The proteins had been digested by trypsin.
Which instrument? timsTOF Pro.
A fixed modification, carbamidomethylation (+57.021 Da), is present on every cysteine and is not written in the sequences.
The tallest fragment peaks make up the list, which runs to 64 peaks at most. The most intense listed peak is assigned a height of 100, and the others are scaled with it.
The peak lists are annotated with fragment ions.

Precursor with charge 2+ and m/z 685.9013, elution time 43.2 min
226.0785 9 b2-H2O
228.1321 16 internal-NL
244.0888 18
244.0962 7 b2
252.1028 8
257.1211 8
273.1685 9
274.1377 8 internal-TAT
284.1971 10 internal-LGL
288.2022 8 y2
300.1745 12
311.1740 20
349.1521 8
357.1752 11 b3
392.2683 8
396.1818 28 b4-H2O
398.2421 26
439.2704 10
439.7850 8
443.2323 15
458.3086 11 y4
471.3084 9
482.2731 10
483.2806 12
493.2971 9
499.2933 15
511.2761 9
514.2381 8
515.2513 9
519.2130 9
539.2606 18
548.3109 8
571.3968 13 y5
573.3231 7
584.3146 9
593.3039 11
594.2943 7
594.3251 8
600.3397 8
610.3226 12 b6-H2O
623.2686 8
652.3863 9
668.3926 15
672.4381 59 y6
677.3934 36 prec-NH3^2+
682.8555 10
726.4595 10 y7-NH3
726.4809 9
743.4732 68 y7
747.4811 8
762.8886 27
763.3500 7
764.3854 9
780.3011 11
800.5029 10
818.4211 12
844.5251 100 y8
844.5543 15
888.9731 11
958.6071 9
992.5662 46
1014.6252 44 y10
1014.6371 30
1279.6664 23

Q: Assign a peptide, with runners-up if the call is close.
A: ENLGLTATLIGLR - 99%

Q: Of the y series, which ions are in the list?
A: y2, y4, y5, y6, y7, y8 and y10.

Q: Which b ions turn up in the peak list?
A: b2 and b3.

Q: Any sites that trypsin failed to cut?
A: Zero missed sites.

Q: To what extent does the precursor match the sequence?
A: Theoretical m/z = 685.9037, thus error = -3.5 ppm.